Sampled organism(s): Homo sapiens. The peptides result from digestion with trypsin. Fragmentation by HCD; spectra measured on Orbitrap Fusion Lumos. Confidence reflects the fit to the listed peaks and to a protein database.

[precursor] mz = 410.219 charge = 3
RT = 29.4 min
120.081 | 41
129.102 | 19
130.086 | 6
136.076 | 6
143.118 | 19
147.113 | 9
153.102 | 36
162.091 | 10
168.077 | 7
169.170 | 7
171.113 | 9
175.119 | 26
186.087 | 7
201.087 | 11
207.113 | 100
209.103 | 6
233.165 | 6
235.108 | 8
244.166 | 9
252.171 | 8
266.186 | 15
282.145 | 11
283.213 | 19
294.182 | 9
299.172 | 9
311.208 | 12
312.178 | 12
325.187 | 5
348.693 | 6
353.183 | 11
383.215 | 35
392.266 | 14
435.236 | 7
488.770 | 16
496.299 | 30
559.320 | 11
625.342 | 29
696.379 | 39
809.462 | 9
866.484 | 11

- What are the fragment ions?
  120.081 [imm. F], 143.118 [internal GL-CO], 171.113 [internal GL], 175.119 [y1], 186.087 [internal QG], 201.087 [internal AE], 207.113 [a2], 209.103 [internal AH], 235.108 [b2], 299.172 [internal QGL], 312.178 [y2], 348.693 [y6²⁺], 383.215 [y3], 488.770 [y9-H2O²⁺], 496.299 [y4], 625.342 [y5], 696.379 [y6], 809.462 [y7], 866.484 [y8]

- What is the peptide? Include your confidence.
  {"SFQGLAELAHR": "confident, 99%"}

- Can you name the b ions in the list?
  b2.